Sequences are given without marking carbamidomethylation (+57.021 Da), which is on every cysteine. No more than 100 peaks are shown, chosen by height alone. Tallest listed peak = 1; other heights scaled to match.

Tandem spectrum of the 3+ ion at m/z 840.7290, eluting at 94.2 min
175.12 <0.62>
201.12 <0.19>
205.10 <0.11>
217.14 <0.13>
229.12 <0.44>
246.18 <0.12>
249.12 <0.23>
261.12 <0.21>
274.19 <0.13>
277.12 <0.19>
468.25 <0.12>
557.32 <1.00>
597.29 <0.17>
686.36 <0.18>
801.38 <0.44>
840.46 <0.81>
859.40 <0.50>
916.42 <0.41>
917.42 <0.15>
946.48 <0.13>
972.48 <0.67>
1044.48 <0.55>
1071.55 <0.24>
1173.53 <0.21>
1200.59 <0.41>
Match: TSSLHAFDIVEFEQDDEPWVR
Match probability: 99%
PTMs: none; Formula: C113H162N28O38; Calculated mass: 2519.1605 Da; Precursor mass error: +1.9 ppm; Observed mass: 2519.165 Da
Annotated peaks:
- y1+, 175.12
- y2+, 274.19
- y4+, 557.32
- y5+, 686.36
- y6+, 801.38
- y7+, 916.42
- y8+, 1044.48
- y9+, 1173.53
- b6+, 597.29
- b8+, 859.40
- b9+, 972.48
- b10+, 1071.55
- b11+, 1200.59
- internal SL, 201.12
- internal DI, 229.12
- internal EF-CO, 249.12
- internal EF, 277.12
- y7+ iso1, 917.42

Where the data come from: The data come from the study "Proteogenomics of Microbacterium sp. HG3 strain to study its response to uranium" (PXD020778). The sample was obtained from Microbacterium sp. Enzyme: trypsin. MS/MS acquired on Q Exactive HF.